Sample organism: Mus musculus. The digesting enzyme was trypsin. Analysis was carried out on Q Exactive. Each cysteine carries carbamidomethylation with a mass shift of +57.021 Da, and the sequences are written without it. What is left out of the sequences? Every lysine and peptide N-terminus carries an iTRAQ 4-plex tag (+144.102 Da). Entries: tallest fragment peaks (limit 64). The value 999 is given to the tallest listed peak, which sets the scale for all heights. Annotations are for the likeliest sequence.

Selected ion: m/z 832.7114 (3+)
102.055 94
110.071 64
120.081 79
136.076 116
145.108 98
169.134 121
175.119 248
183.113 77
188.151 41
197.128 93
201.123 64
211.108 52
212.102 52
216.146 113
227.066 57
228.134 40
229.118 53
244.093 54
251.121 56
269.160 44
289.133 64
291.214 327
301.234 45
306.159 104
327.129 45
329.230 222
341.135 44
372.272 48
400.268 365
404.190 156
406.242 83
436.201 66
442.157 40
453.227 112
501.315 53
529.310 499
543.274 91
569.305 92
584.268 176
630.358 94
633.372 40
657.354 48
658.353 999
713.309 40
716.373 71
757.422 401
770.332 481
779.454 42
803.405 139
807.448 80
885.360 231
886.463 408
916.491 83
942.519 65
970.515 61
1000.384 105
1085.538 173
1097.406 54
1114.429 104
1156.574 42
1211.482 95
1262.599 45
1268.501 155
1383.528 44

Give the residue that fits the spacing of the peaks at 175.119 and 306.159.
Measured gap 131.040 versus residue mass 131.040: a match to methionine (M).

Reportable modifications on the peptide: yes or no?
No, none.

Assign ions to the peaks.
102.055 [immonium E]; 120.081 [immonium F]; 145.108 [cleaved tag]; 175.119 [y1+]; 188.151 [a1+]; 201.123 [EV-CO internal]; 211.108 [EV-H2O internal]; 212.102 [PN internal]; 216.146 [b1+]; 228.134 [VQ internal]; 229.118 [EV internal]; 244.093 [QD internal]; 289.133 [y2-NH3+]; 301.234 [a2+]; 306.159 [y2+]; 327.129 [PND internal]; 329.230 [b2+]; 372.272 [a3+]; 400.268 [b3+]; 436.201 [y3-NH3+]; 442.157 [PNDD internal]; 453.227 [y3+]; 501.315 [a4+]; 529.310 [b4+]; 584.268 [y4+]; 630.358 [a5+]; 658.353 [b5+]; 713.309 [y5+]; 757.422 [b6+]; 770.332 [y6+]; 885.360 [y7+]; 886.463 [b7+]; 1000.384 [y8+]; 1097.406 [y9-NH3+]; 1114.429 [y9+]; 1211.482 [y10+]; 1268.501 [y11+]; 1383.528 [y12+]

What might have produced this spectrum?
ALAEEVEVQDGPNDDGEMFMR
Estimated probability: 99%

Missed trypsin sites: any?
No site was missed.

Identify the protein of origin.
Cytochrome c1, heme protein, mitochondrial (Cyc1, Q9D0M3), residues 147 to 167.